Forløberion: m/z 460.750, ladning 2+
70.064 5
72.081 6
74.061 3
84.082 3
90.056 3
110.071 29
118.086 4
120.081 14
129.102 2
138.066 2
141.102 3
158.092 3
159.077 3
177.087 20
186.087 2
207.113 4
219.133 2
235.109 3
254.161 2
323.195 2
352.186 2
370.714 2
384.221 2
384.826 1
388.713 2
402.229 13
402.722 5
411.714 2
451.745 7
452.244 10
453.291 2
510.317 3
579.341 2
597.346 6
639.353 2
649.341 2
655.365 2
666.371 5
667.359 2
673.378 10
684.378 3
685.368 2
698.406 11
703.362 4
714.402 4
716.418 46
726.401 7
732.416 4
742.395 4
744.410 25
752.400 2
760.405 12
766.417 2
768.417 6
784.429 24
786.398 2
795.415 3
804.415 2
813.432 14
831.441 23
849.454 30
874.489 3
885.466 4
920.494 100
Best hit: APRKGSFSA, 99%
PTMs: none; Chemical formula: C40H65N13O12; Bond coverage: 7 of 8; Species: Homo sapiens; Measured neutral mass: 919.485 Da; Residues whose order the peaks leave open: R3-K4
Peak annotations: 70.064 is imm(P), 84.082 is imm(K-NH3), 90.056 is y1, 120.081 is imm(F), 141.102 is a2, 159.077 is y2-H2O, 177.087 is y2, 451.745 is precursor-H2O²⁺, 452.244 is precursor-NH3²⁺, 453.291 is b4, 510.317 is b5, 579.341 is b6-H2O, 597.346 is b6, 673.378 is internal PRKGSF, 716.418 is a7, 726.401 is b7-H2O, 744.410 is b7, 752.400 is y7, 813.432 is b8-H2O, 831.441 is b8, 849.454 is y8, 920.494 is precursor

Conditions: Sample origin: Homo sapiens. No protease was added before measurement. Tandem mass spectra were obtained on orbitrap.